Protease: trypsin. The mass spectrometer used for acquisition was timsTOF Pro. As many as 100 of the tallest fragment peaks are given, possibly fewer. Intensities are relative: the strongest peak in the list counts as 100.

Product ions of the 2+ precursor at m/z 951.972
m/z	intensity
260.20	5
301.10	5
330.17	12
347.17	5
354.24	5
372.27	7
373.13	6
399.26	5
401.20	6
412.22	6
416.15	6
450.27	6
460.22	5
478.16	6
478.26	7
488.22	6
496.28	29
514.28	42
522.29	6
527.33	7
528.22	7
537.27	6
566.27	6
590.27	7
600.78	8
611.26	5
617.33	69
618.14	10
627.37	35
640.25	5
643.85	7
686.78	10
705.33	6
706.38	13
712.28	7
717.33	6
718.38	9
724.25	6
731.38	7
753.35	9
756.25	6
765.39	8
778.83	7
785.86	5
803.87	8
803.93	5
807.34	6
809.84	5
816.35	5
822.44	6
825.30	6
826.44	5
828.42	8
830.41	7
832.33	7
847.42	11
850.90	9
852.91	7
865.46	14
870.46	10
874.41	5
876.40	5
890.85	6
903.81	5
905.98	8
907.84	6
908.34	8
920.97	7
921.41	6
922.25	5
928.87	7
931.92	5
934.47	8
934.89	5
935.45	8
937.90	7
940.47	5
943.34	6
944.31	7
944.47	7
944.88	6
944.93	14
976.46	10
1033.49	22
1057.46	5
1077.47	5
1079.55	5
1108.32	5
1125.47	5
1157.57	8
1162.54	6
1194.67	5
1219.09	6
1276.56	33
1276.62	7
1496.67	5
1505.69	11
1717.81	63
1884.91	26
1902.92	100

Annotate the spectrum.
260.20 [y2 +LK] | 617.33 [y5 +PEM] | 718.38 [y6 +T] | 847.42 [y7 +E] | 976.46 [y8 +E] | 1033.49 [y9 +G] | 1162.54 [y10 +E] | 1276.56 [y11 +N] | 399.26 [b4] | 514.28 [b5 +D] | 627.37 [b6 +I] | 870.46 [b8 +NE] | 830.41 [y7-NH3] | 850.90 [y15-H2O²⁺] | 496.28 [b5-H2O] | 1902.92 [p] | 330.17 [internal ITD]

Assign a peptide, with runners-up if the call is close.
ALITDINEGEETPEMLK
Assignment confidence: confident

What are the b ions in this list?
b4, b5, b6 and b8.

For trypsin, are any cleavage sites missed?
Zero.